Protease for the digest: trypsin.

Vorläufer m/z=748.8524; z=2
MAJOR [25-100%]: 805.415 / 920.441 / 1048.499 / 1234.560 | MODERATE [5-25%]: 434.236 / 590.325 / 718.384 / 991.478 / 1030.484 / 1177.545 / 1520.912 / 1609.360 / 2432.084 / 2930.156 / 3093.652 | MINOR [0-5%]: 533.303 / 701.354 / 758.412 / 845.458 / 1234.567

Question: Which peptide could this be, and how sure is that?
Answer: VYGEGADSQGVSATR
Conf.: 99%

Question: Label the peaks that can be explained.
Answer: 434.236 = y4 | 533.303 = y5 | 590.325 = y6 | 718.384 = y7 | 805.415 = y8 | 920.441 = y9 | 991.478 = y10 | 1048.499 = y11 | 1177.545 = y12 | 1234.567 = y13 | 701.354 = y7-NH3 | 1030.484 = y11-H2O

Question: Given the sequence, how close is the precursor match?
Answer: Since the calculated m/z is 748.8524, the error works out to 0.0 ppm.

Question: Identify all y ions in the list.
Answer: y4, y5, y6, y7, y8, y9, y10, y11, y12 and y13.

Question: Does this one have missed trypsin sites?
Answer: Missed sites: 0.

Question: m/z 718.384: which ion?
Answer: m/z 718.384 is labelled y7, which refers to the last 7 residues (QGVSATR), charge 1+.